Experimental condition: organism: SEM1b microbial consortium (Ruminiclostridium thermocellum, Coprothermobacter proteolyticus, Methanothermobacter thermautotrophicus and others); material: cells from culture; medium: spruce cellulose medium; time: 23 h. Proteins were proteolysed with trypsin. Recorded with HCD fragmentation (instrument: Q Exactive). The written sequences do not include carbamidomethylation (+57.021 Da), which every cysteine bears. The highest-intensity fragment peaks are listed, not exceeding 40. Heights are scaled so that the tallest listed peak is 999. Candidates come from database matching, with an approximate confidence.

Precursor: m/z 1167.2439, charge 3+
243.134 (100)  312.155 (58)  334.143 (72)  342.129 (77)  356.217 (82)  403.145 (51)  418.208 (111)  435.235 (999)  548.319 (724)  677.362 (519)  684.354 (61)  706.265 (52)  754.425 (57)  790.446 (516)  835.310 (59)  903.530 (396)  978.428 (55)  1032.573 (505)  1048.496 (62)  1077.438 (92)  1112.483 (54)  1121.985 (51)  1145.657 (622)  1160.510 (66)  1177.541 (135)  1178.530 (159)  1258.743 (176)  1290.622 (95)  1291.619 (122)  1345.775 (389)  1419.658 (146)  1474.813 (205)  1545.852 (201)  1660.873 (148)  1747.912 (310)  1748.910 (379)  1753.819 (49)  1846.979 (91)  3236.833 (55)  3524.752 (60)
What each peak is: 435.235 = y(3); 548.319 = y(4); 677.362 = y(5); 790.446 = y(6); 903.530 = y(7); 1032.573 = y(8); 1145.657 = y(9); 1258.743 = y(10); 1345.775 = y(11); 1474.813 = y(12); 1545.852 = y(13); 1660.873 = y(14); 1747.912 = y(15); 1846.979 = y(16); 684.354 = b(6); 1048.496 = b(9); 1177.541 = b(10); 1290.622 = b(11); 1419.658 = b(12); 418.208 = y(3)-NH3; 1160.510 = b(10)-NH3; 1112.483 = b(20)-H2O^2+; 243.134 = internal EL; 334.143 = internal SM(ox)V; 342.129 = internal PED; 356.217 = internal ILQ(deam); 403.145 = internal SDAE; 706.265 = internal PEDSYN; 1291.619 = b(11) M+1; 1748.910 = y(15) M+1
Top hit: ITKPEDSYNELESM(ox)VSDAESILQ(deam)LLELPYR
Probability: 99%
PTMs: oxidation on M14 and deamidation on Q23 | Precursor mass error: +3.9 ppm | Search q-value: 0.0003 | Protein match: Serine--tRNA ligase (serS, B5Y8D8) | Taxon: Coprothermobacter proteolyticus | Precursor neutral mass: 3498.710 Da | Order taken from the database: I1-D6, S7-N9, S13-M14, P28-R30